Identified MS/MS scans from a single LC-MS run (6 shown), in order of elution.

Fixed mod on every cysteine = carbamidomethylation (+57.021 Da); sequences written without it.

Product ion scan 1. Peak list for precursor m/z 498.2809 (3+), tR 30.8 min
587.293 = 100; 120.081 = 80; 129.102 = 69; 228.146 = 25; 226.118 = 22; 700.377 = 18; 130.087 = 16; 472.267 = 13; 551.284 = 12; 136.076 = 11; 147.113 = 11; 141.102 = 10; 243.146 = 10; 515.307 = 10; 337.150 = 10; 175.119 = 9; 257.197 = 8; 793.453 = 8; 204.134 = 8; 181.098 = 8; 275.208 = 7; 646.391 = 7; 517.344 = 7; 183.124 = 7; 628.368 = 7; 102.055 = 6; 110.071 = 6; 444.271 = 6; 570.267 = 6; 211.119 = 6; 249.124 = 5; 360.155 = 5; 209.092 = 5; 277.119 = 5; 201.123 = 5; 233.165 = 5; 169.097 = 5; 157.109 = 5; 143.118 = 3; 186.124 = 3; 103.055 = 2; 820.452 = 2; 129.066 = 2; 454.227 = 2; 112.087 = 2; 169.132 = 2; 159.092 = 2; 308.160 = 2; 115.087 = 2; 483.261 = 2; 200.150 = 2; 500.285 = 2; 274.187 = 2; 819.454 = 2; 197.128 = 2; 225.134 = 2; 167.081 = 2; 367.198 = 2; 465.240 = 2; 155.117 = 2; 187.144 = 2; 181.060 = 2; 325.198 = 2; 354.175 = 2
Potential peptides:
- RAPFDLFENKKK - secure
Calculated monoisotopic mass: 1491.8198 Da; Residues the ladder does not order: R1-A2, N9-K10
Explained peaks: 147.113 (y1), 275.208 (y2), 517.344 (y4), 646.391 (y5), 793.453 (y6), 228.146 (b2), 325.198 (b3), 472.267 (b4), 587.293 (b5), 700.377 (b6), 129.102 (y1-H2O), 130.087 (y1-NH3), 257.197 (y2-H2O), 211.119 (b2-NH3), 570.267 (b5-NH3), 200.150 (a2), 444.271 (a4), 141.102 (int(AP-CO)), 169.097 (int(AP)), 243.146 (int(NK)), 249.124 (int(FE-CO)), 277.119 (int(FE)), 360.155 (int(PFD)), 500.285 (int(ENKK)), 102.055 (imm E), 112.087 (imm R-NH3), 120.081 (imm F)

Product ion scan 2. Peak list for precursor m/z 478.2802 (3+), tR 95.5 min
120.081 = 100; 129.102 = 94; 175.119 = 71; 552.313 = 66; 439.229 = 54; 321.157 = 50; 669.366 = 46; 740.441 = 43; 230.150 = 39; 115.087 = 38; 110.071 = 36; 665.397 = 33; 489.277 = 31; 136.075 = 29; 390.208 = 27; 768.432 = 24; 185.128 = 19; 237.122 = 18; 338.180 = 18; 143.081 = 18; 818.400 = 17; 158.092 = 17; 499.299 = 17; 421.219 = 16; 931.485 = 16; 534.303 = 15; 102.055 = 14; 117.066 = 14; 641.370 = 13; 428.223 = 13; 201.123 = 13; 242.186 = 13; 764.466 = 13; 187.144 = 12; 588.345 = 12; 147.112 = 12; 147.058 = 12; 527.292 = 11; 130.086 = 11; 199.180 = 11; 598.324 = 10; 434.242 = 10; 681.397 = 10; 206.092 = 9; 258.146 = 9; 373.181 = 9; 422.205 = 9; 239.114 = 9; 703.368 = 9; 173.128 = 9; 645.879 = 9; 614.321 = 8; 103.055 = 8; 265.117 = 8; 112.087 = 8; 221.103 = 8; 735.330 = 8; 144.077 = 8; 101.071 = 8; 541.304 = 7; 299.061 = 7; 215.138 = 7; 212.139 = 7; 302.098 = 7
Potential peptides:
- AAERLQVLLTYR - secure
Calculated monoisotopic mass: 1431.8198 Da; Source protein: Aminopeptidase B (RNPEP, Q9H4A4); Residues the ladder does not order: E3-R4
Explained peaks: 175.119 (y1), 338.180 (y2), 439.229 (y3), 552.313 (y4), 665.397 (y5), 764.466 (y6), 645.879 (y10++), 681.397 (y11++), 143.081 (b2), 428.223 (b4), 541.304 (b5), 669.366 (b6), 768.432 (b7), 158.092 (y1-NH3), 321.157 (y2-NH3), 421.219 (y3-H2O), 422.205 (y3-NH3), 534.303 (y4-H2O), 115.087 (a2), 641.370 (a6), 740.441 (a7), 187.144 (int(LT-CO)), 215.138 (int(LT)), 237.122 (int(TY-CO)), 265.117 (int(TY)), 527.292 (int(ERLQ)), 101.071 (imm Q), 102.055 (imm E), 112.087 (imm R-NH3), 136.075 (imm Y)

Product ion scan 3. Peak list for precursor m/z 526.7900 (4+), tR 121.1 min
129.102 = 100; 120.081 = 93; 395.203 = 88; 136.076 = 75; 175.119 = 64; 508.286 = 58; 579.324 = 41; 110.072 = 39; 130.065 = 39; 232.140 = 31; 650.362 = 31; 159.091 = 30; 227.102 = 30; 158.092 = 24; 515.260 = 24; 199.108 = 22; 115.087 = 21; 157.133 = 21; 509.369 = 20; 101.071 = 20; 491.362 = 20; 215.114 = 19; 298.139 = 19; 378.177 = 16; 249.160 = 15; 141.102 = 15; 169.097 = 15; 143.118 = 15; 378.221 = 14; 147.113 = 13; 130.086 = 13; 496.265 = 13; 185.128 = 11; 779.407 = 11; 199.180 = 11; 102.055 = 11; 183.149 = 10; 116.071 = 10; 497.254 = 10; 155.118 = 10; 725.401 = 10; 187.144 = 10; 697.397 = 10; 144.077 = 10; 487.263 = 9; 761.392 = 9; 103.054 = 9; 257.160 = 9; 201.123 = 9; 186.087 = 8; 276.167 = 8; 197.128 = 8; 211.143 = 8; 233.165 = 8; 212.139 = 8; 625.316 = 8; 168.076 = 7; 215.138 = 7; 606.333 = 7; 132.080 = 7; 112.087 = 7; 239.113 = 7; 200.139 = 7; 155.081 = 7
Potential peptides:
- QGAKFPIKWTAPEAALYGR - probable
Calculated monoisotopic mass: 2103.1265 Da; Residues the ladder does not order: Q1-G2, A3-P12
Explained peaks: 175.119 (y1), 232.140 (y2), 395.203 (y3), 508.286 (y4), 579.324 (y5), 650.362 (y6), 779.407 (y7), 186.087 (b2), 215.114 (y2-NH3), 378.177 (y3-NH3), 761.392 (y7-H2O), 168.076 (b2-H2O), 239.113 (b3-H2O), 515.260 (b5-NH3), 725.401 (b7-NH3), 606.333 (b11-NH3++), 101.071 (a1), 158.092 (a2), 141.102 (int(AP-CO)), 157.133 (int(AL-CO)), 169.097 (int(AP)), 183.149 (int(PI-CO)), 185.128 (int(AL)), 199.108 (int(PE-CO)), 200.139 (int(AK)), 211.143 (int(PI)), 227.102 (int(PE)), 257.160 (int(GAK)), 298.139 (int(APE)), 487.263 (int(KWTA)), 697.397 (int(PIKWTA)), 102.055 (imm E), 112.087 (imm R-NH3), 120.081 (imm F), 136.076 (imm Y), 159.091 (imm W)

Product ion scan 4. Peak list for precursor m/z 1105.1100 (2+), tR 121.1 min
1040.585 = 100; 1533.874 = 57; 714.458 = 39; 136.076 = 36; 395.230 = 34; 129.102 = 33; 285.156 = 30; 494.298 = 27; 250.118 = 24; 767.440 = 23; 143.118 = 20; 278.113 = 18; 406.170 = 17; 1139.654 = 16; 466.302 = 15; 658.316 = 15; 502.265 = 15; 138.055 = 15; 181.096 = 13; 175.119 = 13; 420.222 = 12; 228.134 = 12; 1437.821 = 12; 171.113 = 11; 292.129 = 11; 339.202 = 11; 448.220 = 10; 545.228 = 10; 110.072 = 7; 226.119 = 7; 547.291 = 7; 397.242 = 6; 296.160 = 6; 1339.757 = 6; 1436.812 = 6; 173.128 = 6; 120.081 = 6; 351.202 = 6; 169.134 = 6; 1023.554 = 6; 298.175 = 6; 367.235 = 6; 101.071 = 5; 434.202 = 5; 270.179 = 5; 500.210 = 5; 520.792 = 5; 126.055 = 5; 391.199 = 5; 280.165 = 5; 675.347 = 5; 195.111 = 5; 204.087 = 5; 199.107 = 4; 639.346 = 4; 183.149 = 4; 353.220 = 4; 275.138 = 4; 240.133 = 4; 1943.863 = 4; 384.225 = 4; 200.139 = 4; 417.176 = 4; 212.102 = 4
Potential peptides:
- VGINYQPPTVVPGGDLAKVQR picked at isotope +1 - probable
Calculated monoisotopic mass: 2207.2063 Da; Residues the ladder does not order: V1-I3, T9-V10, P12-D15, L16-Q20
Explained peaks: 175.119 (y1), 714.458 (y6), 1040.585 (y10), 520.792 (y10++), 1139.654 (y11), 1339.757 (y13), 1436.812 (y14), 1533.874 (y15), 767.440 (y15++), 270.179 (b3), 384.225 (b4), 547.291 (b5), 675.347 (b6), 1023.554 (y10-NH3), 658.316 (b6-NH3), 129.102 (a2), 143.118 (int(GI-CO)), 171.113 (int(GI)), 181.096 (int(PT-H2O)), 195.111 (int(PP)), 199.107 (int(PT)), 200.139 (int(AK)), 212.102 (int(PGG)), 226.119 (int(QP)), 228.134 (int(IN)), 250.118 (int(NY-CO)), 278.113 (int(NY)), 280.165 (int(PTV-H2O)), 285.156 (int(GIN)), 292.129 (int(YQ)), 296.160 (int(PPT)), 298.175 (int(PTV)), 353.220 (int(VVPG)), 391.199 (int(INY)), 395.230 (int(PPTV)), 397.242 (int(PTVV)), 406.170 (int(NYQ)), 448.220 (int(GINY)), 494.298 (int(PPTVV)), 101.071 (imm Q), 136.076 (imm Y), 1437.821 (y14 isotope)

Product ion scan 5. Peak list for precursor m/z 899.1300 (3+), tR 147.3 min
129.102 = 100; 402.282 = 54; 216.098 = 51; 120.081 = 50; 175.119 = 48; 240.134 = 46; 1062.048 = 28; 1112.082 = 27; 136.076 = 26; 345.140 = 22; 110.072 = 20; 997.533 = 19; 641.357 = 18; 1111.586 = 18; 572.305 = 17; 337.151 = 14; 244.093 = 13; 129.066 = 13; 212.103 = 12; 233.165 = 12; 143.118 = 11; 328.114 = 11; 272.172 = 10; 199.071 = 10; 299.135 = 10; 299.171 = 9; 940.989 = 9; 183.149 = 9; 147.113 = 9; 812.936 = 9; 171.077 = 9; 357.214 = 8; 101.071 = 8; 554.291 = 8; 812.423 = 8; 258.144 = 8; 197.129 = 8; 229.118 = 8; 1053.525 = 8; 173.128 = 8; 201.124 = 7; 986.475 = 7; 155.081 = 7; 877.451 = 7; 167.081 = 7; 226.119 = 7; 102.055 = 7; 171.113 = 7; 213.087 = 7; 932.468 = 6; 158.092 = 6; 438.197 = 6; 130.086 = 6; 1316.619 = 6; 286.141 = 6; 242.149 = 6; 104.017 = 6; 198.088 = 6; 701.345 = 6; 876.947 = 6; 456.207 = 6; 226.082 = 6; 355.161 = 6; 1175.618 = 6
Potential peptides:
- TNEKVELQELNDRFANYIDKVR picked at isotope +1 - probable
Calculated monoisotopic mass: 2693.3773 Da; Source protein: Vimentin (VIM, P08670); Residues the ladder does not order: T1-N2, L10-D12, R13-D19, K20-V21
Explained peaks: 175.119 (y1), 402.282 (y3), 641.357 (y10++), 812.423 (y13++), 876.947 (y14++), 940.989 (y15++), 997.533 (y16++), 1062.048 (y17++), 1111.586 (y18++), 1175.618 (y19++), 216.098 (b2), 345.140 (b3), 572.305 (b5), 701.345 (b6), 158.092 (y1-NH3), 932.468 (y15-NH3++), 198.088 (b2-H2O), 199.071 (b2-NH3), 328.114 (b3-NH3), 456.207 (b4-NH3), 554.291 (b5-H2O), 1053.525 (b9-H2O), 201.124 (int(VE-CO)), 226.082 (int(NE-H2O)), 229.118 (int(VE)), 240.134 (int(EK-H2O)), 242.149 (int(LQ)), 244.093 (int(NE)), 258.144 (int(EK)), 357.214 (int(EKV)), 101.071 (imm Q), 102.055 (imm E), 120.081 (imm F), 136.076 (imm Y), 877.451 (y14++ isotope), 1112.082 (y18++ isotope)

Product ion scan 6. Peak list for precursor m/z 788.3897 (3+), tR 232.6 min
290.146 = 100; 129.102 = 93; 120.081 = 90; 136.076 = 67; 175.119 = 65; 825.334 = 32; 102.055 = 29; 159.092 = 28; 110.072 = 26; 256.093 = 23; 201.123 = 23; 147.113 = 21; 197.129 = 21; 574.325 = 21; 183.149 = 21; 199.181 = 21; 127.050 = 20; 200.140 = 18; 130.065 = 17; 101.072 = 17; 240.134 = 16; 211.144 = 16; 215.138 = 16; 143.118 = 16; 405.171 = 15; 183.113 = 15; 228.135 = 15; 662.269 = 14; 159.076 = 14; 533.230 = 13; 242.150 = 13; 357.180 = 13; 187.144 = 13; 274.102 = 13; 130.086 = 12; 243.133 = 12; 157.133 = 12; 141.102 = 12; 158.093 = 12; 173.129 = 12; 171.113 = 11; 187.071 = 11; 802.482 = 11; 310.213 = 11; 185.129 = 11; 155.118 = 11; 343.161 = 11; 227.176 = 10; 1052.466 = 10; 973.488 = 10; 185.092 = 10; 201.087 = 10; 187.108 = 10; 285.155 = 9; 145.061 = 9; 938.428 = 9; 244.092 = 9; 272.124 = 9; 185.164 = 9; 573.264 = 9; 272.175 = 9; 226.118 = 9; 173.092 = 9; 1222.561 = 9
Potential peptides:
- GSELWLGVDALGLNIYEQN(deam)DR - secure
Calculated monoisotopic mass: 2362.1441 Da; Source protein: Moesin (MSN, P26038); Residues the ladder does not order: G1-S2, L4-W5, L6-L11, G12-L13
Explained peaks: 175.119 (y1), 290.146 (y2), 405.171 (y3), 533.230 (y4), 662.269 (y5), 825.334 (y6), 938.428 (y7), 1052.466 (y8), 1222.561 (y10), 145.061 (b2), 274.102 (b3), 573.264 (b5), 158.093 (y1-NH3), 127.050 (b2-H2O), 256.093 (b3-H2O), 242.150 (int(ALG)), 272.124 (int(GVD)), 285.155 (int(GLN)), 343.161 (int(GVDA)), 101.072 (imm Q), 102.055 (imm E), 136.076 (imm Y), 159.092 (imm W)

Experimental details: Organism of origin: Homo sapiens. The digestion used trypsin. Peptide fragmentation: HCD.